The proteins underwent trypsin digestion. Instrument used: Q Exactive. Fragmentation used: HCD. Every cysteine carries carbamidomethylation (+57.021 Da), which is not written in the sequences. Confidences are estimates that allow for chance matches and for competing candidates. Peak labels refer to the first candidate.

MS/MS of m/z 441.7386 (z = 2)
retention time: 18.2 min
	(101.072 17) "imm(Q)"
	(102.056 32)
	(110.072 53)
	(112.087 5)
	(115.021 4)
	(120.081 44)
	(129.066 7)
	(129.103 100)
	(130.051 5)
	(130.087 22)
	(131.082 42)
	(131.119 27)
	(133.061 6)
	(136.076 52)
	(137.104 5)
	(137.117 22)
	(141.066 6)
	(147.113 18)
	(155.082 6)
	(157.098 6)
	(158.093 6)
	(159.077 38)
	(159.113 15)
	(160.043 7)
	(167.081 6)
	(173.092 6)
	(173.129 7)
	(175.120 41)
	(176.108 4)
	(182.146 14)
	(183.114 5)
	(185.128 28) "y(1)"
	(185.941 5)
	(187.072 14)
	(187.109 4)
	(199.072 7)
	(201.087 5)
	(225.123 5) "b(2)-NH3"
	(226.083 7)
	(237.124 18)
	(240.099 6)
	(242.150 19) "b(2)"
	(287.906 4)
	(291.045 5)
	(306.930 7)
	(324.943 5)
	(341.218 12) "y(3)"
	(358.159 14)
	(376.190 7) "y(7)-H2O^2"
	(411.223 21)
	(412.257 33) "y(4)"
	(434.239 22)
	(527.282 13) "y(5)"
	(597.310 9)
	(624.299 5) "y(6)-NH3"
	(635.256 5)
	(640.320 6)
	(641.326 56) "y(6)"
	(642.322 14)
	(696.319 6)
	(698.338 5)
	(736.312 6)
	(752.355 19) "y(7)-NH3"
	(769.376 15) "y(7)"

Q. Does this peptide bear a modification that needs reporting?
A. Yes. What should be reported: a heavy SILAC label on R8.

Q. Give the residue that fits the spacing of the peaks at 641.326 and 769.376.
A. Difference 128.050, in line with glutamine (Q) (residue mass 128.059).

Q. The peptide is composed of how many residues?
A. 8 amino acid residues.

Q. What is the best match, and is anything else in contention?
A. IQNDAGVR(+10.01) - 0.99